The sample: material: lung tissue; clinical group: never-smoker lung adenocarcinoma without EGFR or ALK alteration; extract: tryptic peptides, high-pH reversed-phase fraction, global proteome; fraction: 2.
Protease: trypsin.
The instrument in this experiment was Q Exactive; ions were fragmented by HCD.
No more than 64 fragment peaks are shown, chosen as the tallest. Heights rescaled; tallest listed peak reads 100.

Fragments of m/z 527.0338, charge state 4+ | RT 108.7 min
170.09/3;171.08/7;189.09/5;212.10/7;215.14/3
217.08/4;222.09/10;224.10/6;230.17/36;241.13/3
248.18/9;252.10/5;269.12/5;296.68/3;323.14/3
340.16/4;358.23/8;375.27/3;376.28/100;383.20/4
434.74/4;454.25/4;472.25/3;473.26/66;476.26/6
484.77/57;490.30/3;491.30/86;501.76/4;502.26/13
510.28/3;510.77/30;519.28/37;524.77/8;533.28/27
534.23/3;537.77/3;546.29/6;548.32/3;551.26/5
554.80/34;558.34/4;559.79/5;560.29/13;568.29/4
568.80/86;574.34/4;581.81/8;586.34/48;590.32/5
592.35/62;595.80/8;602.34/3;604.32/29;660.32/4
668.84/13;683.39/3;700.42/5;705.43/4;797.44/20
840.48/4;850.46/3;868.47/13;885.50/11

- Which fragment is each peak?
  {"376.28": "y1", "491.30": "y2", "473.26": "b2", "592.35": "y3", "586.34": "b3", "230.17": "intact tag", "797.44": "b5", "868.47": "b6", "358.23": "b1", "212.10": "int. PN", "189.09": "int. TD-CO", "574.34": "y3-H2O", "558.34": "a3", "217.08": "int. TD", "840.48": "a6", "705.43": "y4", "296.68": "y3²⁺", "215.14": "int. IT", "683.39": "b4", "850.46": "b6-H2O"}

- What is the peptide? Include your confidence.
  (+229.16)-QDLPNAM(+15.99)NAAEITDK(+229.16)
Confidence in the match: 90%

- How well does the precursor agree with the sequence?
  Calc. m/z 527.0292, error +8.8 ppm.